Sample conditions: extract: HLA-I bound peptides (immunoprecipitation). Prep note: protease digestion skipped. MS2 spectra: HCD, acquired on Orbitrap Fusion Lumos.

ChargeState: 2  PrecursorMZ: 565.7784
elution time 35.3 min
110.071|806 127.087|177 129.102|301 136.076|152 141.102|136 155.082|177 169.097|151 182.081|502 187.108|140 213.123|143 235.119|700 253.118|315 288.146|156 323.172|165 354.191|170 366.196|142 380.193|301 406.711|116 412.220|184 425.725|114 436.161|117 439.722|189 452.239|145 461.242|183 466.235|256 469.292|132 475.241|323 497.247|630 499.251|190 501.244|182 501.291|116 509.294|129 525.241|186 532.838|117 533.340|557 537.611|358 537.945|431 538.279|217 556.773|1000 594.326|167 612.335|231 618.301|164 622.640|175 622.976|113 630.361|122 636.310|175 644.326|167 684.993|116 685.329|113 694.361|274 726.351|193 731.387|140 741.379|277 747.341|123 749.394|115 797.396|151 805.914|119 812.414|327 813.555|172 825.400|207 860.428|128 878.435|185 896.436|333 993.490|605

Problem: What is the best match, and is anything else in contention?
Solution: HPASDKIEAY
ID confidence: 99%

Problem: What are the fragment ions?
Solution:
y_1 +Y	182.081
y_2 +A	253.118
y_7	825.400
y_8 +A	896.436
y_9 +P	993.490
y_9^2	497.247
b_2 +HP	235.119
b_6	636.310
b_7 +I	749.394
b_8 +E	878.435
b_8^2	439.722
b_9^2 +A	475.241
b_3-18	288.146
b_6-18	618.301
b_7-18	731.387
b_7-18^2	366.196
b_8-18	860.428
b_9-18^2	466.235
p-18^2	556.773
PA-28 internal	141.102
PA internal	169.097
PASDK internal	499.251
PASDKI internal	612.335
imm. H	110.071
imm. Y	136.076

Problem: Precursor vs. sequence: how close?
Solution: By calculation the m/z is 565.7775, which means an error of +1.6 ppm.

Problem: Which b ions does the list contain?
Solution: b2, b6, b7, b8 and b9.

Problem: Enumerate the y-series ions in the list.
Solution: y1, y2, y7, y8 and y9.